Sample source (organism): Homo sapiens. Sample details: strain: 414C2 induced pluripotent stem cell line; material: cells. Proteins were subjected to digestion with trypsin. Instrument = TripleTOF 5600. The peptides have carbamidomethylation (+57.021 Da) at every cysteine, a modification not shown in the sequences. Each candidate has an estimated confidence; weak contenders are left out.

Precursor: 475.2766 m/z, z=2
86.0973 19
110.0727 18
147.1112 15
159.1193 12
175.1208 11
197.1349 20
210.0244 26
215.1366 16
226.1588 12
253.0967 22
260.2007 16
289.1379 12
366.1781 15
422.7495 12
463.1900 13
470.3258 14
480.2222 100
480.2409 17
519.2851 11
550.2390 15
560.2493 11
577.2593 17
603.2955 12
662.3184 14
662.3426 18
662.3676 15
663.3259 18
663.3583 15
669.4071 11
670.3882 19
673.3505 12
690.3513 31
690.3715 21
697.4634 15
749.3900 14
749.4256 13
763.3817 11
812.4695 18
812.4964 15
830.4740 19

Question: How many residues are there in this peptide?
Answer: 8 residues long.

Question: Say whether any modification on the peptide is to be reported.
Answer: No, nothing to report.

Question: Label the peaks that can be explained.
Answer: y1 +K 147.1112, y2 +I 260.2007, y4 +PL 470.3258, y6 +LN 697.4634, y7 +D 812.4964, b2 +HD 253.0967, b3 +L 366.1781, b4 +N 480.2222, b5^2 +P 289.1379, b6 +L 690.3513, b4-NH3 463.1900, b5-NH3 560.2493, a6 662.3676, imm(L/I) 86.0973, imm(H) 110.0727

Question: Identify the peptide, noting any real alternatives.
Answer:
- HDLNPLIK	0.99

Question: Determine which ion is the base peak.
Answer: m/z 480.2222, ion b4, the first 4 residues (HDLN), charge 1+.

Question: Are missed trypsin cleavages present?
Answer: None.

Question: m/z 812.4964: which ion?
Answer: The peak at m/z 812.4964 is y7: the last 7 residues (DLNPLIK), charge 1+.